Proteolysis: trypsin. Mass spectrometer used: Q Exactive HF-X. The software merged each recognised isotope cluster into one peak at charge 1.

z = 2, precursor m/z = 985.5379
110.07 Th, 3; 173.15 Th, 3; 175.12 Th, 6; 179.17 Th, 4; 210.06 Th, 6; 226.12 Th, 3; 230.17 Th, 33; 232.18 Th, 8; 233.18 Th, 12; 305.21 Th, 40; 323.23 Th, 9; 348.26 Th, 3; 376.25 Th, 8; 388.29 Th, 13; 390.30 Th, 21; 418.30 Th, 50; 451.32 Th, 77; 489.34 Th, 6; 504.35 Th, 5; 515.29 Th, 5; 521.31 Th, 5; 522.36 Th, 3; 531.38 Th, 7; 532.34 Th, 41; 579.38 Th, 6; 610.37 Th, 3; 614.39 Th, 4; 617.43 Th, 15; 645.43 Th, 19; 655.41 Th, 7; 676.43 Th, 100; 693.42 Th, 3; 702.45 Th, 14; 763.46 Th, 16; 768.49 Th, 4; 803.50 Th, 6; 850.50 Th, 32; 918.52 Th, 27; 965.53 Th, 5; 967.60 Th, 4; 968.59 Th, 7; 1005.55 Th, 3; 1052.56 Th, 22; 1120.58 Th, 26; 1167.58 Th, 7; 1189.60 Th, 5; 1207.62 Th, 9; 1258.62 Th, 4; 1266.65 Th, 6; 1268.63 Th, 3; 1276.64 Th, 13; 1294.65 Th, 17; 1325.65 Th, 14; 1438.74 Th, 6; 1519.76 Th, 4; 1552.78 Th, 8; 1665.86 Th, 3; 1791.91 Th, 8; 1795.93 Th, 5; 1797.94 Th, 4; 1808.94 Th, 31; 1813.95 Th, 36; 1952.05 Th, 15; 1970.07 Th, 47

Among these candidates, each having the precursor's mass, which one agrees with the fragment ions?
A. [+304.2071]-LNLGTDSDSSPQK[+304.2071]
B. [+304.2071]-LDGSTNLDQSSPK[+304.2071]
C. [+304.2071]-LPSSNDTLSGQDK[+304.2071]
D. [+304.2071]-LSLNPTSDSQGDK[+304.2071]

Chosen: A ([+304.2071]-LNLGTDSDSSPQK[+304.2071]). b and y ions matched in the spectrum: 23 for A, 8 for B, 4 for C and 4 for D.

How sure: 0.99
Peak labels: {"226.12": "internal PQ", "305.21": "tag ion", "390.30": "a1", "418.30": "b1", "451.32": "y1", "504.35": "a2", "532.34": "b2", "579.38": "y2", "617.43": "a3", "645.43": "b3", "676.43": "y3", "702.45": "b4", "763.46": "y4", "803.50": "b5", "850.50": "y5", "918.52": "b6", "965.53": "y6", "1005.55": "b7", "1052.56": "y7", "1120.58": "b8", "1167.58": "y8", "1189.60": "b9-H2O", "1207.62": "b9", "1266.65": "a10", "1268.63": "y9", "1276.64": "b10-H2O", "1294.65": "b10", "1325.65": "y10", "1438.74": "y11", "1519.76": "b12", "1552.78": "y12", "1970.07": "precursor"}